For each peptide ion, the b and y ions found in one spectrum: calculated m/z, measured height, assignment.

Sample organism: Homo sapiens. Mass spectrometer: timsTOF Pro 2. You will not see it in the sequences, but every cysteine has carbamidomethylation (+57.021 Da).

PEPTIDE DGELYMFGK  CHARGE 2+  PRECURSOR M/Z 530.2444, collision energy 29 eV
944.455|105 <y8>
887.433|100 <y7>
758.391|450 <y6>
709.286|225 <b6>
645.307|999 <y5>
578.246|230 <b5>
482.243|914 <y4>
415.182|320 <b4>
351.203|559 <y3>
302.098|405 <b3>
204.134|295 <y2>

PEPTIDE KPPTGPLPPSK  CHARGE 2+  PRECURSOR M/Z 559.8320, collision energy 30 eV
893.509|999 <y9>
796.456|626 <y8>
788.466|626 <b8>
695.409|440 <y7>
691.414|169 <b7>
578.330|965 <b6>
481.277|576 <b5>
428.250|745 <y4>
424.255|406 <b4>
331.198|474 <y3>
234.145|813 <y2>

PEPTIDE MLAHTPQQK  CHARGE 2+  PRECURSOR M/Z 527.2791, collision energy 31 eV
922.510|362 <y8>
907.445|637 <b8>
809.426|421 <y7>
779.387|382 <b7>
738.389|450 <y6>
601.330|999 <y5>
554.276|470 <b5>
500.283|872 <y4>
453.228|431 <b4>
403.230|362 <y3>
316.169|245 <b3>
275.171|646 <y2>
245.132|127 <b2>

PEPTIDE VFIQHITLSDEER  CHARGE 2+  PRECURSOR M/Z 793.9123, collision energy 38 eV
1227.596|211 <y10>
1099.538|92 <y9>
962.479|192 <y8>
849.395|532 <y7>
839.477|403 <b7>
748.347|92 <y6>
738.430|999 <b6>
635.263|312 <y5>
625.346|449 <b5>
548.231|403 <y4>
488.287|541 <b4>
433.204|312 <y3>
360.228|467 <b3>
304.162|568 <y2>
247.144|385 <b2>

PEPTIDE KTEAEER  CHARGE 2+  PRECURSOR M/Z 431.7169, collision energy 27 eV
734.332|999 <y6>
633.284|487 <y5>
504.241|213 <y4>
430.230|102 <b4>
304.162|461 <y2>

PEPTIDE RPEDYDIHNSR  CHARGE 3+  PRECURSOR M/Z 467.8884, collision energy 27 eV
1026.464|39 <b8>
1019.454|39 <y8>
904.427|172 <y7>
889.405|88 <b7>
776.321|334 <b6>
741.364|102 <y6>
661.294|183 <b5>
626.337|88 <y5>
614.273|74 <b10++>
570.757|35 <b9++>
513.253|999 <y4>
510.231|95 <y8++>
498.231|151 <b4>
452.717|320 <y7++>
388.664|151 <b6++>
383.204|165 <b3>
376.194|387 <y3>
313.672|172 <y5++>
262.151|229 <y2>
257.130|162 <y4++>
254.161|84 <b2>

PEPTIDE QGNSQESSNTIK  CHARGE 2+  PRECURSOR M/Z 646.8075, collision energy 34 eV
1033.418|174 <b10>
993.485|682 <y9>
649.352|634 <y6>
562.320|999 <y5>
515.221|428 <b5>
361.245|174 <y3>

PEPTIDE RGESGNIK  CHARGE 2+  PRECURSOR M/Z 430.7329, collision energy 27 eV
714.353|223 <b7>
704.357|104 <y7>
601.269|999 <b6>
518.293|109 <y5>
487.226|313 <b5>
430.204|350 <b4>
374.240|204 <y3>
343.172|64 <b3>
260.197|191 <y2>

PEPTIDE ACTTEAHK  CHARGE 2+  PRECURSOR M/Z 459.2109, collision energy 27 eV
846.377|483 <y7>
686.347|999 <y6>
585.299|633 <y5>
563.213|849 <b5>
484.251|166 <y4>
355.209|166 <y3>
284.172|416 <y2>
232.075|733 <b2>

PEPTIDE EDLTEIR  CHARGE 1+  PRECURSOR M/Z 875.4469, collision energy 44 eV
746.404|360 <y6>
631.377|999 <y5>
588.251|573 <b5>
459.209|653 <b4>
358.161|333 <b3>
288.203|546 <y2>

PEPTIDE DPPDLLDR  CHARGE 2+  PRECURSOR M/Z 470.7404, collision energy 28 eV
825.446|102 <y7>
728.394|999 <y6>
651.335|225 <b6>
631.341|831 <y5>
538.251|44 <b5>
516.314|822 <y4>
425.167|155 <b4>
403.230|190 <y3>
310.140|115 <b3>
290.146|234 <y2>
213.087|164 <b2>

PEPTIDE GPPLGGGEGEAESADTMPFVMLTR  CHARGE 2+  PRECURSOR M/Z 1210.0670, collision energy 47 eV
1210.596|169 <y10>
1209.538|356 <b14>
994.521|390 <y8>
863.481|440 <y7>
851.389|372 <b10>
766.428|220 <y6>
722.347|169 <b9>
665.325|356 <b8>
536.283|237 <b7>
520.291|999 <y4>
479.261|372 <b6>

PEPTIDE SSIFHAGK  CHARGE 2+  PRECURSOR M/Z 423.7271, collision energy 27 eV
759.415|702 <y7>
672.383|770 <y6>
643.320|351 <b6>
572.283|648 <b5>
559.299|554 <y5>
435.224|310 <b4>
412.230|999 <y4>
275.171|500 <y3>
204.134|149 <y2>